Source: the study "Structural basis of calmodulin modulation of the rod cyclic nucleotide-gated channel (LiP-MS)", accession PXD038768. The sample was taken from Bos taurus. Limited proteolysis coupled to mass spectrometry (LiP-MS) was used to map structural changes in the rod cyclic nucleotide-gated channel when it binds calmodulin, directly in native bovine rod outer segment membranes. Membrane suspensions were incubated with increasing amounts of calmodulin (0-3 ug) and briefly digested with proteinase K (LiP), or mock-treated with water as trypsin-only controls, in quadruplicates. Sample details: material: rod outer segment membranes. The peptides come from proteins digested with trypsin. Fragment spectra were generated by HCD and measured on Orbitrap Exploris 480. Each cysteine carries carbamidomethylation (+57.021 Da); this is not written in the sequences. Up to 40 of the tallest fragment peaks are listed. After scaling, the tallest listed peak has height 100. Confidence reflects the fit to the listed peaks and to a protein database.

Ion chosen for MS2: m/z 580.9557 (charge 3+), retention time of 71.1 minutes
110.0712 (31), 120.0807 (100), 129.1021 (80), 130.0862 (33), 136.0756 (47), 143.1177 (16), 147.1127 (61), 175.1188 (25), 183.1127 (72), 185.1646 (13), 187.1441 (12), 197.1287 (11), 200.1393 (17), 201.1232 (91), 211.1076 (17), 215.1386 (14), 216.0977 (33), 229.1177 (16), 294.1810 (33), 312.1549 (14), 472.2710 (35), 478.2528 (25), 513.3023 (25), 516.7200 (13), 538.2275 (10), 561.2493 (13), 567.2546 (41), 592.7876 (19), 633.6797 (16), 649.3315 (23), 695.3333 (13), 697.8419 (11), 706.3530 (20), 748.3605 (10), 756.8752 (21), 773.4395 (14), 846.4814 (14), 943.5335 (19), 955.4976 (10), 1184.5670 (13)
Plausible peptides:
* EVTNLNDYRENVFK (0.99)
PTMs: none
Precursor error: -1.5 ppm
Backbone bonds with an ion: 8 of 13
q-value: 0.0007
Taxon: Bos taurus
Measured neutral mass: 1739.845 Da
Order not fixed by the main ion series: E1-V2, N6-D7, Y8-N11
Peaks accounted for: y1 (147.1127) | y2 (294.1810) | y3++ (197.1287) | y7 (955.4976) | y7++ (478.2528) | y9 (1184.5670) | y9++ (592.7876) | y10++ (649.3315) | y11++ (706.3530) | y12++ (756.8752) | b2 (229.1177) | y1-H2O (129.1021) | y1-NH3 (130.0862) | y11-NH3++ (697.8419) | y12-NH3++ (748.3605) | b2-H2O (211.1076) | b3-H2O (312.1549) | a2 (201.1232) | internal TN (216.0977) | immonium F (120.0807) | immonium Y (136.0756)